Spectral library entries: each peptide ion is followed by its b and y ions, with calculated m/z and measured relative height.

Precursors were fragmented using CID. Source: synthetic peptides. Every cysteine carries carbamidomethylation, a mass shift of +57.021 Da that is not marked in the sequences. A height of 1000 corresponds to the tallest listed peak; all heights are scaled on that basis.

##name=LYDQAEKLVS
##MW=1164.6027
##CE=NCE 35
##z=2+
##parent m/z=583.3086
205.118;30 "y2" / 277.155;20 "b2" / 392.182;20 "b3" / 446.297;20 "y4"
481.253;470 "b8^2" / 520.240;20 "b4" / 530.787;1000 "b9^2" / 575.340;70 "y5"
646.377;20 "y6" / 720.320;80 "b6" / 774.436;10 "y7" / 848.415;40 "b7"
889.463;50 "y8" / 961.499;360 "b8" / 1060.567;60 "b9"

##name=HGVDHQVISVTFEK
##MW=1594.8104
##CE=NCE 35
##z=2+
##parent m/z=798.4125
276.155;160 "y2" / 294.156;120 "b3" / 387.188;67 "b7^2" / 409.183;520 "b4"
412.232;27 "y7^2" / 423.224;120 "y3" / 443.730;40 "b8^2" / 487.246;107 "b9^2"
524.271;413 "y4" / 525.795;107 "y9^2" / 536.780;93 "b10^2" / 546.242;160 "b5"
587.304;133 "b11^2" / 594.325;120 "y10^2" / 623.340;120 "y5" / 651.838;347 "y11^2"
660.838;120 "b12^2" / 674.300;200 "b6" / 701.372;147 "y12^2" / 710.372;533 "y6"
725.360;387 "b13^2" / 729.883;987 "y13^2" / 773.369;333 "b7" / 823.456;267 "y7"
886.453;640 "b8" / 922.524;280 "y8" / 973.485;93 "b9" / 1050.583;253 "y9"
1072.553;280 "b10" / 1173.601;133 "b11" / 1187.642;1000 "y10" / 1302.669;387 "y11"
1320.670;160 "b12" / 1401.737;160 "y12" / 1449.712;133 "b13" / 1458.759;53 "y13"

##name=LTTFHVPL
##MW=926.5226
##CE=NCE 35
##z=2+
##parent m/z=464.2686
215.139;390 "b2" / 229.155;530 "y2" / 316.187;10 "b3" / 328.223;100 "y3"
350.195;20 "b6^2" / 357.203;80 "y6^2" / 398.721;160 "b7^2" / 407.727;40 "y7^2"
600.314;80 "b5" / 612.350;100 "y5" / 699.382;470 "b6" / 713.398;1000 "y6"
796.435;20 "b7" / 814.446;120 "y7"

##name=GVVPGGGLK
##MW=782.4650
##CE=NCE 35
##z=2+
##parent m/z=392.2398
157.097;110 "b2" / 256.166;420 "b3" / 264.661;30 "y6^2" / 314.195;280 "y7^2"
353.218;10 "b4" / 363.729;30 "y8^2" / 374.240;40 "y4" / 528.314;1000 "y6"
627.382;270 "y7" / 637.367;10 "b8"

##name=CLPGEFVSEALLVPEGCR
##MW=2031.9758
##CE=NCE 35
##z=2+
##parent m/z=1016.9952
392.171;60 "y3" / 618.266;1000 "y5" / 704.307;20 "b6" / 717.335;370 "y6"
803.376;40 "b7" / 830.419;130 "y7" / 831.911;30 "y15^2" / 880.438;340 "y16^2"
890.408;10 "b8" / 943.503;60 "y8" / 1090.487;50 "b10" / 1143.583;40 "y10"
1203.571;90 "b11" / 1230.615;70 "y11" / 1316.656;280 "b12" / 1329.683;30 "y12"
1415.724;670 "b13" / 1476.752;30 "y13" / 1759.868;30 "y16"

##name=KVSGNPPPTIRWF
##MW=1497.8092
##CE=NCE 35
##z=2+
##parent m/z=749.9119
372.224;10 "b4" / 458.756;10 "y7^2" / 486.267;70 "b5" / 507.282;110 "y8^2"
508.267;80 "y3" / 574.333;60 "b11^2" / 583.320;50 "b6" / 621.351;20 "y4"
667.372;50 "b12^2" / 680.373;20 "b7" / 685.864;20 "y12^2" / 722.398;20 "y5"
819.451;70 "y6" / 878.473;10 "b9" / 916.504;230 "y7" / 991.557;40 "b10"
1013.557;1000 "y8" / 1127.600;40 "y9" / 1184.621;50 "y10" / 1271.653;150 "y11"
1370.722;40 "y12"

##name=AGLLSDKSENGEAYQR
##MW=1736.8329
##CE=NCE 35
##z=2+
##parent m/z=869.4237
303.178;45 "y2" / 355.234;45 "b4" / 442.266;15 "b5" / 466.241;104 "y3"
483.717;30 "y8^2" / 527.233;30 "y9^2" / 536.767;30 "b11^2" / 537.278;179 "y4"
557.293;60 "b6" / 591.281;75 "y10^2" / 636.807;30 "b13^2" / 648.794;30 "y11^2"
666.321;119 "y5" / 685.388;75 "b7" / 692.310;90 "y12^2" / 718.339;30 "b14^2"
723.342;299 "y6" / 748.852;194 "y13^2" / 772.420;134 "b8" / 782.368;45 "b15^2"
805.394;373 "y14^2" / 833.905;134 "y15^2" / 837.385;1000 "y7" / 901.463;90 "b9"
966.428;269 "y8" / 1015.505;75 "b10" / 1053.460;537 "y9" / 1072.527;15 "b11"
1181.555;299 "y10" / 1201.570;60 "b12" / 1272.607;30 "b13" / 1296.582;104 "y11"
1383.614;164 "y12" / 1496.698;15 "y13" / 1563.729;75 "b15"

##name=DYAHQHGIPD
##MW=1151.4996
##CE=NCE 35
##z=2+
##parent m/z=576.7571
231.098;460 "y2" / 405.170;30 "b7^2" / 437.712;20 "y8^2" / 461.712;70 "b8^2"
487.194;20 "b4" / 510.238;70 "b9^2" / 519.244;30 "y9^2" / 538.262;20 "y5"
615.252;10 "b5" / 752.311;30 "b6" / 803.379;20 "y7" / 809.333;20 "b7"
874.417;10 "y8" / 922.417;1000 "b8"

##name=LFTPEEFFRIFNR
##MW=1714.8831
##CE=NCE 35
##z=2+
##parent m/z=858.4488
261.160;100 "b2" / 289.162;50 "y2" / 362.207;110 "b3" / 426.746;20 "y6^2"
436.230;220 "y3" / 500.280;420 "y7^2" / 549.314;390 "y4" / 564.801;830 "y8^2"
584.295;10 "b9^2" / 588.303;30 "b5" / 629.322;50 "y9^2" / 640.837;20 "b10^2"
677.849;1000 "y10^2" / 705.415;90 "y5" / 714.372;50 "b11^2" / 717.345;50 "b6"
728.373;440 "y11^2" / 771.393;10 "b12^2" / 801.907;190 "y12^2" / 852.484;50 "y6"
864.414;10 "b7" / 999.552;180 "y7" / 1128.595;60 "y8" / 1167.583;200 "b9"
1257.637;20 "y9" / 1280.667;80 "b10" / 1354.690;90 "y10" / 1427.736;70 "b11"
1455.738;20 "y11" / 1541.779;370 "b12"

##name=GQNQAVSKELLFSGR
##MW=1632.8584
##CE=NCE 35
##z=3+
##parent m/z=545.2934
186.087;30 "b2" / 232.140;60 "y2" / 233.624;20 "y4^2" / 290.166;60 "y5^2"
319.172;220 "y3" / 346.708;20 "y6^2" / 407.214;10 "b8^2" / 428.189;30 "b4"
466.241;1000 "y4" / 471.736;160 "b9^2" / 475.277;30 "y8^2" / 499.226;30 "b5"
518.793;150 "y9^2" / 528.278;470 "b10^2" / 568.327;80 "y10^2" / 579.325;610 "y5"
584.820;550 "b11^2" / 598.294;70 "b6" / 603.846;80 "y11^2" / 658.354;200 "b12^2"
667.875;50 "y12^2" / 685.326;20 "b7" / 692.409;120 "y6" / 701.870;160 "b13^2"
724.896;240 "y13^2" / 730.381;10 "b14^2" / 813.421;20 "b8" / 821.452;30 "y7"
942.464;50 "b9" / 1055.548;60 "b10"

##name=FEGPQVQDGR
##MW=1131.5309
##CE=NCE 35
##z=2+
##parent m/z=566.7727
175.119;20 "y1" / 232.140;180 "y2" / 277.118;260 "b2" / 334.140;90 "b3"
347.167;240 "y3" / 351.680;20 "y6^2" / 400.206;230 "y7^2" / 428.717;980 "y8^2"
475.226;480 "y4" / 493.239;140 "y9^2" / 559.251;60 "b5" / 574.294;220 "y5"
658.320;160 "b6" / 702.353;70 "y6" / 786.378;100 "b7" / 799.406;200 "y7"
856.427;1000 "y8" / 901.405;120 "b8" / 985.470;20 "y9"

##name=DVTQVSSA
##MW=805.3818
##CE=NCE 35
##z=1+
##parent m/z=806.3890
316.150;30 "b3" / 363.187;10 "y4" / 444.209;150 "b4" / 491.246;60 "y5"
543.277;1000 "b5" / 592.294;130 "y6" / 630.309;410 "b6" / 717.341;440 "b7"

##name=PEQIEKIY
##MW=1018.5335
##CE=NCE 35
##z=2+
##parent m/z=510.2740
182.081;390 "y1" / 227.103;290 "b2" / 295.165;230 "y2" / 333.197;20 "y5^2"
355.161;330 "b3" / 363.195;70 "b6^2" / 397.226;130 "y6^2" / 419.737;1000 "b7^2"
423.260;170 "y3" / 461.748;20 "y7^2" / 468.245;160 "b4" / 552.303;220 "y4"
597.288;290 "b5" / 665.387;270 "y5" / 725.383;440 "b6" / 793.445;440 "y6"
838.467;390 "b7" / 922.488;50 "y7"

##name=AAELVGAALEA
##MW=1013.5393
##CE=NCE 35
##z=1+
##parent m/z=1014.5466
385.208;20 "b4" / 531.277;30 "y6" / 541.298;40 "b6" / 612.335;140 "b7"
630.346;20 "y7" / 683.372;430 "b8" / 743.430;80 "y8" / 796.456;540 "b9"
872.472;20 "y9" / 925.499;1000 "b10" / 943.509;20 "y10"